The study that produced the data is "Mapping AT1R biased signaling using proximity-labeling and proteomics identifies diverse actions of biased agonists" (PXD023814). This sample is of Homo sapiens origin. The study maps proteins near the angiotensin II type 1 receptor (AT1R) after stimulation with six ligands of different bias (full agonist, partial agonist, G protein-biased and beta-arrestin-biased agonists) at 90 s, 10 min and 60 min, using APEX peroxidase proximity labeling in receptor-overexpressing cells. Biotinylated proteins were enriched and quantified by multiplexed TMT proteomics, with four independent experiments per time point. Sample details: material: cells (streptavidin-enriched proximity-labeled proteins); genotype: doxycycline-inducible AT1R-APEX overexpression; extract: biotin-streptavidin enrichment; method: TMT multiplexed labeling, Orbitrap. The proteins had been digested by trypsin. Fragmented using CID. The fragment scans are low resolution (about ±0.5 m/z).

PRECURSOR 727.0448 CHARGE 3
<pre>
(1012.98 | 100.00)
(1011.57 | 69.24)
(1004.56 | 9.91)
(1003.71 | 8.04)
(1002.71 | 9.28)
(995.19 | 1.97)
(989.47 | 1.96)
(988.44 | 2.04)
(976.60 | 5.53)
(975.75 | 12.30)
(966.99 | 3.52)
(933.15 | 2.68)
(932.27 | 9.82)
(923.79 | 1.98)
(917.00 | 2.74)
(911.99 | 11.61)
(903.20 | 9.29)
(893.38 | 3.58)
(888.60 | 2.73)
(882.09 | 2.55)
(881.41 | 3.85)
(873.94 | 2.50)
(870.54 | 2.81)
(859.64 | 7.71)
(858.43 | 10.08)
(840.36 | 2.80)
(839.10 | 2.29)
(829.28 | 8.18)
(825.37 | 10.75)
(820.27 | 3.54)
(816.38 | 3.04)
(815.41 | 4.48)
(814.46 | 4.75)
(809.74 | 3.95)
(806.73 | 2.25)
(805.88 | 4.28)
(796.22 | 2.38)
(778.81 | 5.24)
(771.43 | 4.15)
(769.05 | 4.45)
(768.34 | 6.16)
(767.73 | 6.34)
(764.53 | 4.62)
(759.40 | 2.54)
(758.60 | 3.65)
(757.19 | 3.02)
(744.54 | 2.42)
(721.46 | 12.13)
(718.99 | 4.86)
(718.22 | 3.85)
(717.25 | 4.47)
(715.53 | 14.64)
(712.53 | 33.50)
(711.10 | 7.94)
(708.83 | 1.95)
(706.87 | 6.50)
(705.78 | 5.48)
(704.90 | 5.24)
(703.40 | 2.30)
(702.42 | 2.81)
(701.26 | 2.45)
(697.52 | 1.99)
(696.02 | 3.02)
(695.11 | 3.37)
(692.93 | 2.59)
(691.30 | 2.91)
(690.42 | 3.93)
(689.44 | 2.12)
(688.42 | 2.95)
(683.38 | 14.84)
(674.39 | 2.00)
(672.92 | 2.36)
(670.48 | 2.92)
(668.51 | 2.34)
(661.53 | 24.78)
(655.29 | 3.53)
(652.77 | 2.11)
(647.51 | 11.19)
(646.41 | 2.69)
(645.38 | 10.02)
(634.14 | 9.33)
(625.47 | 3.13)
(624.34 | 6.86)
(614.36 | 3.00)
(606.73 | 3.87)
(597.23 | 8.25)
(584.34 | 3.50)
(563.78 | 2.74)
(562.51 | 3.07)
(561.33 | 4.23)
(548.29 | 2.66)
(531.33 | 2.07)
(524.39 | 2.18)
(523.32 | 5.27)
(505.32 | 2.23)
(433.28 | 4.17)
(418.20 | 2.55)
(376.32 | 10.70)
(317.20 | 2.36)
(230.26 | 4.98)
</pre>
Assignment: [+229.1629]-STLNPQWNESFTFK[+229.1629] + a sodium ion in place of a proton (+21.982 Da) (site open) - 0.90
From protein: Protein kinase C alpha type (PRKCA, P17252)
Location: 217-230
Organism: Homo sapiens
Neutral mass: 2178.113 Da
Fragment annotation: 317.20 b1, 376.32 y1, 418.20 b2, 523.32 y2, 524.39 y2 13C, 531.33 b3, 624.34 y3, 625.47 y3 13C, 645.38 b4, 646.41 b4 13C, 661.53 b9^2+, 771.43 y4, 825.37 y11^2+, 829.28 b12^2+, 858.43 y5, 870.54 b6, 932.27 y13^2+